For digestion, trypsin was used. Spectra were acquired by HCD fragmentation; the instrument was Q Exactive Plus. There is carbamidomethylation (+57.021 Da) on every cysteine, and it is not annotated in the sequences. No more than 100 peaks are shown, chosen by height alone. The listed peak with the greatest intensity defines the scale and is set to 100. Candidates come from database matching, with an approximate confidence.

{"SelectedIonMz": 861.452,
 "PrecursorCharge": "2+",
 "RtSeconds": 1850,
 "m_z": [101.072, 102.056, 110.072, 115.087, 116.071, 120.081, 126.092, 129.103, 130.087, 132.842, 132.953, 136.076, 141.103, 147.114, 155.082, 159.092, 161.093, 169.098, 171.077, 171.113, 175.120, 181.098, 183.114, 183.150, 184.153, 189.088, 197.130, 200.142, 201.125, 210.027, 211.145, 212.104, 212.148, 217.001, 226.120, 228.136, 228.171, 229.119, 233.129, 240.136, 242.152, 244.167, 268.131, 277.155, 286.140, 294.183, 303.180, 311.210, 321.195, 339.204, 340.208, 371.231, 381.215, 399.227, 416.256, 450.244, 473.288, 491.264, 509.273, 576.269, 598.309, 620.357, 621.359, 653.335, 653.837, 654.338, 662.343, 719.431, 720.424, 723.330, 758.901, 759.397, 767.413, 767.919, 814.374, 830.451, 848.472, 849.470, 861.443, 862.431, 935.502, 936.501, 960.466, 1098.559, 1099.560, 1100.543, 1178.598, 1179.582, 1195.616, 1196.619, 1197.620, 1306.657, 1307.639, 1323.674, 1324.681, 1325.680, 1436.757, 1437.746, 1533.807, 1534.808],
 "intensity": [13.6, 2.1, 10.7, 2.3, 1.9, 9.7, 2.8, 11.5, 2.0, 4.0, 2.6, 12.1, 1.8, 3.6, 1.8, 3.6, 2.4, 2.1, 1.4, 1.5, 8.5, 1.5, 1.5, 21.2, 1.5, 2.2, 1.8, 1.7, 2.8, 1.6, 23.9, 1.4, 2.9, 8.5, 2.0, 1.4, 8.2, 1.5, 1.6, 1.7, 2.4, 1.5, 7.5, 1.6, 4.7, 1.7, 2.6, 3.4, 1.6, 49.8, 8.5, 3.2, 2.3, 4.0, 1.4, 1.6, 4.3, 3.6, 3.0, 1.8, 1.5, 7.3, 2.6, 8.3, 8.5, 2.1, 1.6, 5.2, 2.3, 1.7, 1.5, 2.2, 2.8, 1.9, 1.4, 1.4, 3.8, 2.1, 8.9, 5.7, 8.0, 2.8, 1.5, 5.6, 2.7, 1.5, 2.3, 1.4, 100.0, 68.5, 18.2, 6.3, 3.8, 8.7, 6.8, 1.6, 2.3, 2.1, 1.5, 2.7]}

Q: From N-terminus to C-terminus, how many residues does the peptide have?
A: Residue count: 15.

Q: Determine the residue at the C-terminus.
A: Residue: arginine (R).

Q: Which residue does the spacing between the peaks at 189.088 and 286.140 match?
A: A difference of 97.052 is observed; it matches proline (P), residue mass 97.053.

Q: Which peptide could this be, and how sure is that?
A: STPLQPYSEVFGLQR
Chance of being right: 99%

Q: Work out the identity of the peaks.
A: 175.120 y1, 303.180 y2, 416.256 y3, 473.288 y4, 620.357 y5, 719.431 y6, 848.472 y7, 935.502 y8, 1098.559 y9, 1195.616 y10, 598.309 y10++, 1323.674 y11, 662.343 y11++, 1436.757 y12, 1533.807 y13, 767.413 y13++, 189.088 b2, 286.140 b3, 399.227 b4, 1306.657 b12, 830.451 y7-H2O, 1178.598 y10-NH3, 653.335 y11-H2O++, 653.837 y11-NH3++, 758.901 y13-NH3++, 171.077 b2-H2O, 268.131 b3-H2O, 381.215 b4-H2O, 509.273 b5-H2O, 161.093 a2, 371.231 a4, 861.443 precursor++, 171.113 internal GL, 183.150 internal PL-CO, 201.125 internal EV-CO, 211.145 internal PL, 226.120 internal QP, 229.119 internal EV, 242.152 internal LQ, 339.204 internal PLQ, 576.269 internal PYSEV, 723.330 internal PYSEVF, 101.072 imm. Q, 102.056 imm. E, 120.081 imm. F, 136.076 imm. Y, 184.153 internal PL-CO isotope, 212.148 internal PL isotope, 340.208 internal PLQ isotope, 621.359 y5 isotope, 654.338 y11-NH3++ isotope, 720.424 y6 isotope, 759.397 y13-NH3++ isotope, 767.919 y13++ isotope, 849.470 y7 isotope, 936.501 y8 isotope, 1099.560 y9 isotope, 1179.582 y10-NH3 isotope, 1196.619 y10 isotope, 1197.620 y10 2nd isotope, 1307.639 b12 isotope, 1324.681 y11 isotope, 1325.680 y11 2nd isotope, 1437.746 y12 isotope, 1534.808 y13 isotope